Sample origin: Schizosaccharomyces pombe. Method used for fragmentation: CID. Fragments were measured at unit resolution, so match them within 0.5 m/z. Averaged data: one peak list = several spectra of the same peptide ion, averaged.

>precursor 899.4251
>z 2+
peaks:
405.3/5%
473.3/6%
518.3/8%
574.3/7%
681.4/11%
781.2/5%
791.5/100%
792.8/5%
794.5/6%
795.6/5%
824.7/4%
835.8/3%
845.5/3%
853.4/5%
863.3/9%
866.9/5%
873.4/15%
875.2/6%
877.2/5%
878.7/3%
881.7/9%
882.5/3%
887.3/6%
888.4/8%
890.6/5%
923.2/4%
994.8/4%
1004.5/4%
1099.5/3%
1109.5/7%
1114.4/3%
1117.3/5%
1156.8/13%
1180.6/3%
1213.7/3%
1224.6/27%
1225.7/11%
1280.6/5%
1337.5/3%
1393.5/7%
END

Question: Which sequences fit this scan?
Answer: TDPFIDDAELYIEEK, probability 0.99

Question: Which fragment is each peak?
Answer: y13++ = 791.5, y10 = 1224.6, y5 = 681.4, y10 iso1 = 1225.7, y4 = 518.3, b5 = 574.3, b12 = 1393.5, y9 = 1109.5, b8 = 875.2, y6 = 794.5, p-H2O++ = 890.6, y3 = 405.3, b11 = 1280.6, b9 = 1004.5, b10-H2O = 1099.5

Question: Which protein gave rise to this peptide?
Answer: Histone promoter control protein 2 (hpc2, O43083), residues 94 to 108.

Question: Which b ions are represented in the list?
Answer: b5, b8, b9, b11 and b12.